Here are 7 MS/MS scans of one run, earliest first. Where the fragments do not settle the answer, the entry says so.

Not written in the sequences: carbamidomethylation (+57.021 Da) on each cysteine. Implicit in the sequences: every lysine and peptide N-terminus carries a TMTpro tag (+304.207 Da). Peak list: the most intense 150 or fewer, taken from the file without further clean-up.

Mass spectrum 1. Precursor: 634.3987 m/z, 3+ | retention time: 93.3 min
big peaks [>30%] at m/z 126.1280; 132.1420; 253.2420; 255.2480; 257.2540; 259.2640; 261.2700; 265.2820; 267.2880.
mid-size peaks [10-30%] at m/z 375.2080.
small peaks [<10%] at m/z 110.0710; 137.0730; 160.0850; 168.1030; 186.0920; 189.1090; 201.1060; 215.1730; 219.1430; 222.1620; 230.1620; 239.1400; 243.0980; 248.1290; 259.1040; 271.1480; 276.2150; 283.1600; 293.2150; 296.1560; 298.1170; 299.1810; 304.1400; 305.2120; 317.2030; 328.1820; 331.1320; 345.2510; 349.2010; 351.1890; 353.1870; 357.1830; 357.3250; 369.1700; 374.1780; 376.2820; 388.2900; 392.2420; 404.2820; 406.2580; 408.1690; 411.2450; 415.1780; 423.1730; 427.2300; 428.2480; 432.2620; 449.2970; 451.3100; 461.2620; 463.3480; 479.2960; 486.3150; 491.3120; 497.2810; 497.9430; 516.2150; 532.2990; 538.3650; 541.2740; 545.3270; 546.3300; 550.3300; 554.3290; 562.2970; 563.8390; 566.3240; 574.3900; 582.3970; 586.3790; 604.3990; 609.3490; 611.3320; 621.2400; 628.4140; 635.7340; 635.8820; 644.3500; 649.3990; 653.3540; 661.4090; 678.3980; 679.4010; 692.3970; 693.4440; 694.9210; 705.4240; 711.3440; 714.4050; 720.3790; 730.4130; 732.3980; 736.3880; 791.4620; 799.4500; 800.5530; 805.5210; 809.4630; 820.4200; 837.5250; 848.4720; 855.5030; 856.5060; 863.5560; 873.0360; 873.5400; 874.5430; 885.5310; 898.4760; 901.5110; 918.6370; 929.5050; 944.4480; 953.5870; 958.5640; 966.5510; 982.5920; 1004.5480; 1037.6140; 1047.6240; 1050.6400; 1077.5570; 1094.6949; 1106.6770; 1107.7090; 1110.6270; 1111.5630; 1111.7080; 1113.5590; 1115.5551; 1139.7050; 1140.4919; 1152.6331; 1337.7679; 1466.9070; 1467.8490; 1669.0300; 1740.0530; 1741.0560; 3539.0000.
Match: VSIGKDELK, high
Calculated mass: 1900.1815 Da; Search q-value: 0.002
Peak annotations: [(126.1280, "tag reporter"), (132.1420, "tag reporter"), (305.2120, "tag ion"), (376.2820, "a1"), (404.2820, "b1"), (491.3120, "b2"), (586.3790, "b3-H2O"), (604.3990, "b3"), (649.3990, "y6^2+"), (693.4440, "y3")]

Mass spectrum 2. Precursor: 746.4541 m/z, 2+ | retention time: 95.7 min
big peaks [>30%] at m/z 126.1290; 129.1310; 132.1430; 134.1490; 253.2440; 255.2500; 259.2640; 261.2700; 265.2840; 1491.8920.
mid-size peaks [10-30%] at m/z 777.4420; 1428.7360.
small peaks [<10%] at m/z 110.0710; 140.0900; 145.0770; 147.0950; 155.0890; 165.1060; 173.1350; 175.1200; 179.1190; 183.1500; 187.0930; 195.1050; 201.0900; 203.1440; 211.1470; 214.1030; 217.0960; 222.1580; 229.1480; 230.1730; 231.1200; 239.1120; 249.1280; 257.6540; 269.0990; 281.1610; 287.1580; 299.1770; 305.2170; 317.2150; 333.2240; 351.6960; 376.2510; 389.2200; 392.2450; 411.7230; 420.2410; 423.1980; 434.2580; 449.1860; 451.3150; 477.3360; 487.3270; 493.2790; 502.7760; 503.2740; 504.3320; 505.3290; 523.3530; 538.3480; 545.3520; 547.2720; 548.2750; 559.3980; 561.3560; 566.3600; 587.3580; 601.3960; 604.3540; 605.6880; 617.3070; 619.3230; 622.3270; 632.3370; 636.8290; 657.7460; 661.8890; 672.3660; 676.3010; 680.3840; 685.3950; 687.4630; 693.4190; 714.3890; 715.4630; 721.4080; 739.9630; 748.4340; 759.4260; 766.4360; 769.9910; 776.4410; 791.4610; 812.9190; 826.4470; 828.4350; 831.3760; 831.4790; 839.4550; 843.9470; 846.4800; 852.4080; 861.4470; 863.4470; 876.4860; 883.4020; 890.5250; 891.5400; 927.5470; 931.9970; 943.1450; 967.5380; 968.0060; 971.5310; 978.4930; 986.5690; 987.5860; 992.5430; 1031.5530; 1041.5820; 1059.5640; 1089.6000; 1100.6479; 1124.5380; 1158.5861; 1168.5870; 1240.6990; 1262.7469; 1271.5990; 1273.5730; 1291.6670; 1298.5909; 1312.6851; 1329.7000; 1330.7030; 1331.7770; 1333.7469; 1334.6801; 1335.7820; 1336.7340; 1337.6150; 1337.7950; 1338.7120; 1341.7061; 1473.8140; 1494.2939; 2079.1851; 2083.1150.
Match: SLPLPNDK, high
Calculated mass: 1490.8954 Da; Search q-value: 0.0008; Species: Cricetulus griseus
Peak annotations: [(126.1290, "tag reporter"), (129.1310, "tag reporter"), (132.1430, "tag reporter"), (134.1490, "tag reporter"), (389.2200, "y4^2+"), (392.2450, "b1"), (451.3150, "y1"), (477.3360, "a2"), (487.3270, "b2-H2O"), (505.3290, "b2"), (680.3840, "y3"), (715.4630, "b4"), (759.4260, "y4-H2O"), (777.4420, "y4"), (890.5250, "y5"), (987.5860, "y6"), (1041.5820, "b7"), (1100.6479, "y7"), (1491.8920, "parent")]

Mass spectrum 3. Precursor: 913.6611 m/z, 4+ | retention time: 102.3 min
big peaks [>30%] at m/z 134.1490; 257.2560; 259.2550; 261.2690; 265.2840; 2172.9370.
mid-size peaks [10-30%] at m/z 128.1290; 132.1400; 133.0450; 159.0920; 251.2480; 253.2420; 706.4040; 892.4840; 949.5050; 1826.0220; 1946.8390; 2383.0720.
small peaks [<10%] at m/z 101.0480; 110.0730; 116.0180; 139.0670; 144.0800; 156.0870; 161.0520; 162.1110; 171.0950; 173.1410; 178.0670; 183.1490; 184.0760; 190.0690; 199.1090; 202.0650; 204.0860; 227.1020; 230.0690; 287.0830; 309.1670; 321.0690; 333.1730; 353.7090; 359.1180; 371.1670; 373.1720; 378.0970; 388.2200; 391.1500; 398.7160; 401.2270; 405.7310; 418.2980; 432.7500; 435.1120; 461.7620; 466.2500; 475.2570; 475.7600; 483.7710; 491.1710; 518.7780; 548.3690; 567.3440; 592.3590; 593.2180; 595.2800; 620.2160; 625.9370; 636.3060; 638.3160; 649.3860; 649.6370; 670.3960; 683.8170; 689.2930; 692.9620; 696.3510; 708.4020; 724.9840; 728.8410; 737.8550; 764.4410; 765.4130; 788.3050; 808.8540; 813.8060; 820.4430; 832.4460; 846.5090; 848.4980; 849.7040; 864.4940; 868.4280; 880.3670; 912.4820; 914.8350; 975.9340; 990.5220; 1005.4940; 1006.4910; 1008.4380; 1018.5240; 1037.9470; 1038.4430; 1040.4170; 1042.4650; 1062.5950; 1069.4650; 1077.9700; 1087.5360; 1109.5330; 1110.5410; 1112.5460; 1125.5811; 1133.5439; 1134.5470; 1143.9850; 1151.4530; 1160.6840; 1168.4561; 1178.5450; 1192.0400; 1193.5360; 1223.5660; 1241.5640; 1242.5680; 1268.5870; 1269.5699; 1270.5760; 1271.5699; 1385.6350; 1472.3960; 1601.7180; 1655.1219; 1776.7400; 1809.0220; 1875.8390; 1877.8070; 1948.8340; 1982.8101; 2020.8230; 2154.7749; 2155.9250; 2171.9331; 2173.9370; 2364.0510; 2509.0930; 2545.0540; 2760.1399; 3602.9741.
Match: LSSGGWGCCPIPEAVCCADHQHCCPK, very high
Calculated mass: 3650.6265 Da; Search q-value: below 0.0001; Species: Cricetulus griseus
Peak annotations: [(110.0730, "immonium H"), (128.1290, "tag reporter"), (132.1400, "tag reporter"), (134.1490, "tag reporter"), (159.0920, "immonium W"), (199.1090, "PE-CO internal"), (227.1020, "PE internal"), (321.0690, "CC internal"), (418.2980, "b1"), (491.1710, "AVCC internal"), (548.3690, "y2"), (592.3590, "b3"), (625.9370, "y12^3+"), (649.3860, "b4"), (706.4040, "b5"), (708.4020, "y3"), (724.9840, "y15^3+"), (728.8410, "y9^2+"), (808.8540, "y10^2+"), (864.4940, "a6"), (868.4280, "y4"), (892.4840, "b6"), (949.5050, "b7"), (1005.4940, "y5"), (1006.4910, "y5 iso1"), (1038.4430, "y14^2+"), (1077.9700, "y15-H2O^2+"), (1109.5330, "b8"), (1110.5410, "b8 iso1"), (1133.5439, "y6"), (1134.5470, "y6 iso1"), (1192.0400, "y17^2+"), (1241.5640, "a9"), (1242.5680, "a9 iso1"), (1269.5699, "b9"), (1385.6350, "y8"), (1776.7400, "y11"), (1946.8390, "y13"), (2155.9250, "y15-NH3"), (2172.9370, "y15"), (2173.9370, "y15 iso1"), (2383.0720, "y17"), (2760.1399, "y20")]

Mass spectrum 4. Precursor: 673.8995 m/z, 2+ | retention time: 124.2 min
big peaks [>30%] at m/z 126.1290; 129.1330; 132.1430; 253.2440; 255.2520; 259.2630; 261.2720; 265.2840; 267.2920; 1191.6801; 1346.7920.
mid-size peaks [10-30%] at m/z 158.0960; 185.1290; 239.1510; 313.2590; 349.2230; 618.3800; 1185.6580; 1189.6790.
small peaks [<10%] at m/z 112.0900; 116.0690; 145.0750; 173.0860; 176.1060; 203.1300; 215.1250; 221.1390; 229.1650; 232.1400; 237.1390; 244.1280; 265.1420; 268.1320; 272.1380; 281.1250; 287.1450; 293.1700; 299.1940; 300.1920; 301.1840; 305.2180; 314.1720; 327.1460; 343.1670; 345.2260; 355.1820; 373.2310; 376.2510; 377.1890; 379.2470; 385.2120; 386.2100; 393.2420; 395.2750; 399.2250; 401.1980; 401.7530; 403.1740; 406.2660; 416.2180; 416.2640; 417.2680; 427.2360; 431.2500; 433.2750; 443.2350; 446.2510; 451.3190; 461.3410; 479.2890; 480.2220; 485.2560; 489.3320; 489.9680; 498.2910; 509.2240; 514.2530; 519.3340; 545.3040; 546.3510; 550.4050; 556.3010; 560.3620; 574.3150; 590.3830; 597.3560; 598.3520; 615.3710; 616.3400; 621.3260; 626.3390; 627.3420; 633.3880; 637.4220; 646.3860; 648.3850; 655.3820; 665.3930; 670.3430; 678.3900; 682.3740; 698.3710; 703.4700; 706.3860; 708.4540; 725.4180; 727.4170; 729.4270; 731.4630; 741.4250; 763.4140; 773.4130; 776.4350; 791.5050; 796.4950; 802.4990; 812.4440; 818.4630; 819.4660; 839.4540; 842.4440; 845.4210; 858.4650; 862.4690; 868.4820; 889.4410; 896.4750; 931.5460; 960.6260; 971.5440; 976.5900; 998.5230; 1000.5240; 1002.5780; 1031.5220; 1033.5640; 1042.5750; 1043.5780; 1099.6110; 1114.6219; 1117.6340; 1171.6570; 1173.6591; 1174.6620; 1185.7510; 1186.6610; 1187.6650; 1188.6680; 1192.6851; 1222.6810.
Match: ALEIAEALGR, high
Calculated mass: 1345.7890 Da; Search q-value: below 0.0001; Species: Cricetulus griseus
Peak annotations: [(126.1290, "tag reporter"), (129.1330, "tag reporter"), (132.1430, "tag reporter"), (232.1400, "y2"), (345.2260, "y3"), (376.2510, "b1"), (416.2640, "y4"), (417.2680, "y4 iso1"), (461.3410, "a2"), (489.3320, "b2"), (545.3040, "y5"), (590.3830, "a3"), (616.3400, "y6"), (618.3800, "b3"), (665.3930, "parent-NH3^2+"), (703.4700, "a4"), (729.4270, "y7"), (731.4630, "b4"), (802.4990, "b5"), (858.4650, "y8"), (931.5460, "b6"), (971.5440, "y9"), (1002.5780, "b7"), (1346.7920, "parent")]

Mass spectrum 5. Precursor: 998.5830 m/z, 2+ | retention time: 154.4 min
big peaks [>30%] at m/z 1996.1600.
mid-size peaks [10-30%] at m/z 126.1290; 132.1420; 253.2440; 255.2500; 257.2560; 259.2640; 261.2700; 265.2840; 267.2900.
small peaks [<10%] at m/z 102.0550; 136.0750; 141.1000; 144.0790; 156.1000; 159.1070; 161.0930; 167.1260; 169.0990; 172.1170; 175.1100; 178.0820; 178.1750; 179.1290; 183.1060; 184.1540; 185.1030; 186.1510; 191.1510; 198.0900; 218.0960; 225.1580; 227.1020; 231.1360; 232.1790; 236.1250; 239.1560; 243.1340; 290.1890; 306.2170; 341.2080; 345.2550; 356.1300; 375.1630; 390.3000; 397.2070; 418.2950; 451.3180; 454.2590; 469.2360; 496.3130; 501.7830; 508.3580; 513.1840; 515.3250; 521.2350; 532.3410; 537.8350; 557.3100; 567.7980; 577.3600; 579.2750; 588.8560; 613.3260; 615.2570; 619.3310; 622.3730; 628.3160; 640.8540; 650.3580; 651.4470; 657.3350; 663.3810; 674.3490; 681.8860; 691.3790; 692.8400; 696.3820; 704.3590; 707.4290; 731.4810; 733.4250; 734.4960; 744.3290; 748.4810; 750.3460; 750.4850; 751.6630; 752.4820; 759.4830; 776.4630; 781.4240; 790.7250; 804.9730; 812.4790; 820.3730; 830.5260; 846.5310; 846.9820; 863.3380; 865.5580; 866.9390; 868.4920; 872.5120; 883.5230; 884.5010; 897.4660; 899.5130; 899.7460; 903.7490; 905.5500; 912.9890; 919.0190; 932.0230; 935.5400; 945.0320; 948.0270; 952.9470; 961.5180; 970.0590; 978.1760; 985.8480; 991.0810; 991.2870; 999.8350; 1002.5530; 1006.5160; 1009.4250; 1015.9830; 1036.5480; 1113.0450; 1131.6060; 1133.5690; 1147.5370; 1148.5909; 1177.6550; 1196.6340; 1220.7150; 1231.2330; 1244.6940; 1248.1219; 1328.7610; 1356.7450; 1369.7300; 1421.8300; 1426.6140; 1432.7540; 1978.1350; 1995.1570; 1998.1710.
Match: LNMLPEEITSLK, low
Peak annotations: [(102.0550, "immonium E"), (126.1290, "tag reporter"), (132.1420, "tag reporter"), (390.3000, "a1"), (418.2950, "b1"), (451.3180, "y1"), (515.3250, "b2-NH3"), (532.3410, "b2"), (651.4470, "y3"), (663.3810, "b3"), (752.4820, "y4"), (776.4630, "b4"), (781.4240, "y11-NH3^2+"), (865.5580, "y5"), (1002.5530, "b6"), (1131.6060, "b7"), (1220.7150, "y8"), (1244.6940, "b8"), (1432.7540, "b10"), (1996.1600, "parent")]

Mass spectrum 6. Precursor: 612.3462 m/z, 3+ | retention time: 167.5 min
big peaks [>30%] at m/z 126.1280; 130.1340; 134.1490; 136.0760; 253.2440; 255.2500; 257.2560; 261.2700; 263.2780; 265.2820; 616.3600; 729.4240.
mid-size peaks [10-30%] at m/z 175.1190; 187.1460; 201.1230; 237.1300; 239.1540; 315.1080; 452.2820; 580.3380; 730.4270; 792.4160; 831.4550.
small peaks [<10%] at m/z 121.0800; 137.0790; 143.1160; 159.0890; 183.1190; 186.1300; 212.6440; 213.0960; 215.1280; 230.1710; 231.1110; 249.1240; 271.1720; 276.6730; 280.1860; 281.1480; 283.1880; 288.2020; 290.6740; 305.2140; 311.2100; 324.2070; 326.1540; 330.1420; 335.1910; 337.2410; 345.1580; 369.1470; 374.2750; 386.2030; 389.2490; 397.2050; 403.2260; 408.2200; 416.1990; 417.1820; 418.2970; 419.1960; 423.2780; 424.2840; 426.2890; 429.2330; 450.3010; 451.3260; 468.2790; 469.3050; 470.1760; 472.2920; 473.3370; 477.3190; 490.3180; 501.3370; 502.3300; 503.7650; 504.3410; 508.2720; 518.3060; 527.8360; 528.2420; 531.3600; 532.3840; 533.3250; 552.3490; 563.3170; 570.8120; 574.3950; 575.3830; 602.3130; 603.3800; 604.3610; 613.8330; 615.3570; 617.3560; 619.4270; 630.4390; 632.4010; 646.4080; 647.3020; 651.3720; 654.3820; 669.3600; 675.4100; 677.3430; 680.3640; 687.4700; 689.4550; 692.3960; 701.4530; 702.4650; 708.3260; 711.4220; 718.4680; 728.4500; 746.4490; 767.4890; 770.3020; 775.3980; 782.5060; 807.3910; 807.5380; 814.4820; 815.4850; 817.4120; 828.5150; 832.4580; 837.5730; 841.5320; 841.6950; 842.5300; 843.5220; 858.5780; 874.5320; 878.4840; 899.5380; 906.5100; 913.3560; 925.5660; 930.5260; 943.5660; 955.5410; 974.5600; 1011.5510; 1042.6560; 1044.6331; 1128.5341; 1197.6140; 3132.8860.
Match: FQPDLVTIVDDLR, high
Calculated mass: 1834.0161 Da; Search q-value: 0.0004
Peak annotations: [(126.1280, "tag reporter"), (130.1340, "tag reporter"), (134.1490, "tag reporter"), (175.1190, "y1"), (271.1720, "y2-NH3"), (288.2020, "y2"), (305.2140, "tag ion"), (386.2030, "y3-NH3"), (403.2260, "y3"), (424.2840, "a1"), (452.2820, "b1"), (552.3490, "a2"), (563.3170, "b2-NH3"), (570.8120, "y10-H2O^2+"), (580.3380, "b2"), (775.3980, "b4-NH3"), (792.4160, "b4"), (831.4550, "y7"), (832.4580, "y7 iso1"), (930.5260, "y8")]

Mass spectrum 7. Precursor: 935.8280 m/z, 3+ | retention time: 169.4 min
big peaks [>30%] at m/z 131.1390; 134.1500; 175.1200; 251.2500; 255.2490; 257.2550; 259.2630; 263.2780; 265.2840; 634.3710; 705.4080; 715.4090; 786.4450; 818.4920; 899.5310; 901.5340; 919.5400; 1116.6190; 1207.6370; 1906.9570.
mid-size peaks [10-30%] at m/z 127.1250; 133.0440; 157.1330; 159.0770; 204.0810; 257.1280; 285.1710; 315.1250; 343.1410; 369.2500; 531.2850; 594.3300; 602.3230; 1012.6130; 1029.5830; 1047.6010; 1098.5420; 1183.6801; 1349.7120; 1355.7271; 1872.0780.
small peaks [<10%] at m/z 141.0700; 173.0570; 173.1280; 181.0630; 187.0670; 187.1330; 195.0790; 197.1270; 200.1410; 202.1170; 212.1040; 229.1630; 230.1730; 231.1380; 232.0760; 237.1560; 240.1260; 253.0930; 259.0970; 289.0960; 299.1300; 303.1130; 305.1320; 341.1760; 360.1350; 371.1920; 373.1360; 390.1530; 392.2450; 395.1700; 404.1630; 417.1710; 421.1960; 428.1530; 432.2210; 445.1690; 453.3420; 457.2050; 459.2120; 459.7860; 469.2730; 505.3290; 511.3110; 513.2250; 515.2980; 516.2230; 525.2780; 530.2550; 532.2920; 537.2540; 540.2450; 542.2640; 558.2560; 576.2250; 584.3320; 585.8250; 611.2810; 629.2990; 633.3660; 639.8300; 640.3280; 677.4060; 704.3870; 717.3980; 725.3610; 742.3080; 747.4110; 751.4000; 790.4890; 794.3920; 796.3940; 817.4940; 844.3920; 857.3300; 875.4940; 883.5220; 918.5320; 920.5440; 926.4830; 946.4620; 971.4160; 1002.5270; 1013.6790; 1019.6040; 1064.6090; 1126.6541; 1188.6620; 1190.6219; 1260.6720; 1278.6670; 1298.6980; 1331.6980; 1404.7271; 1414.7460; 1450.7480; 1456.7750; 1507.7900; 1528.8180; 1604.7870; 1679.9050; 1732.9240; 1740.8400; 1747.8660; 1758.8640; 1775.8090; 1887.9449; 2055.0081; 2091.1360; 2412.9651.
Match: SLEALTQCAATGDGNILALAVDAAR, very high
Calculated mass: 2804.4663 Da; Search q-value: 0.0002
Peak annotations: [(127.1250, "tag reporter"), (131.1390, "tag reporter"), (133.0440, "immonium C(cam)"), (134.1500, "tag reporter"), (159.0770, "TG internal"), (173.0570, "GD internal"), (175.1200, "y1"), (204.0810, "CA-CO internal"), (232.0760, "CA internal"), (289.0960, "QC internal"), (303.1130, "CAA internal"), (360.1350, "QCA internal"), (369.2500, "LALA internal"), (392.2450, "b1"), (432.2210, "y4"), (505.3290, "b2"), (531.2850, "y5"), (532.2920, "y5 iso1"), (602.3230, "y6"), (634.3710, "b3"), (705.4080, "b4"), (715.4090, "y7"), (786.4450, "y8"), (818.4920, "b5"), (899.5310, "y9"), (901.5340, "b6-H2O"), (919.5400, "b6"), (920.5440, "b6 iso1"), (1012.6130, "y10"), (1019.6040, "a7"), (1029.5830, "b7-H2O"), (1047.6010, "b7"), (1126.6541, "y11"), (1183.6801, "y12"), (1207.6370, "b8"), (1278.6670, "b9"), (1298.6980, "y13"), (1331.6980, "b10-H2O"), (1349.7120, "b10"), (1355.7271, "y14"), (1450.7480, "b11"), (1456.7750, "y15"), (1604.7870, "b13-H2O"), (1758.8640, "y18"), (1906.9570, "b16")]

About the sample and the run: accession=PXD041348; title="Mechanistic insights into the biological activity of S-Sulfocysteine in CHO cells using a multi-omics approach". Origin (species): Cricetulus griseus. Cell pellets lysed in RIPA, reduced/alkylated, on-bead trypsin digestion (KingFisher), TMTpro 16plex labeling, mixed, high-pH reversed-phase fractionation; nanoLC on Aurora C18 column with timsTOF Pro in DDA-PASEF positive mode. Experimental condition: run type: fraction series; strain: CHO-K1 GS; material: cells; extract: tryptic peptides, high pH reversed-phase fraction; fraction: fraction 3. Digested with trypsin. Instrument used: timsTOF Pro.